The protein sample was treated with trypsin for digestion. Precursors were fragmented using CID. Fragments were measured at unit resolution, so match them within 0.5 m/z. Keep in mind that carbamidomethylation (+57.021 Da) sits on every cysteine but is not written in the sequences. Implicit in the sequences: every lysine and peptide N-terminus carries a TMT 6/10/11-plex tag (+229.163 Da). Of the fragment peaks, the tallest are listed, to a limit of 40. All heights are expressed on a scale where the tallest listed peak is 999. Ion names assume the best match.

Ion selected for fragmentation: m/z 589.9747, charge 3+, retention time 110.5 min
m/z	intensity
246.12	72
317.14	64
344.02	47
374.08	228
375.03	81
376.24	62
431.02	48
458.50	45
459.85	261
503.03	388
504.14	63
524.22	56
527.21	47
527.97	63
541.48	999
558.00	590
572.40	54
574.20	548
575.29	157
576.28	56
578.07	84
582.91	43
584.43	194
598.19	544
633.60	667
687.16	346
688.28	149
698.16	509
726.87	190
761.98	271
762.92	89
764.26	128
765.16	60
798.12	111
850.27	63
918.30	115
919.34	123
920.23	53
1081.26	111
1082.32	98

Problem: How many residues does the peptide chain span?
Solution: 14 residues long.

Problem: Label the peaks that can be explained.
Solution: y2 246.12 | y3 317.14 | y4 374.08 | y5 503.03 | y6 574.20 | y7 687.16 | y7²⁺ 344.02 | y8 850.27 | b4 764.26 | b6 918.30 | b6²⁺ 459.85 | b7 1081.26 | b7²⁺ 541.48 | b8²⁺ 598.19 | b9²⁺ 633.60 | b10²⁺ 698.16 | b12²⁺ 761.98 | y4+i 375.03 | y5+i 504.14 | y6+i 575.29 | y7+i 688.28 | b4+i 765.16

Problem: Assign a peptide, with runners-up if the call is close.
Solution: FICNPGYIAEGAAR
Assignment confidence: confident, 99%
Alternatives: none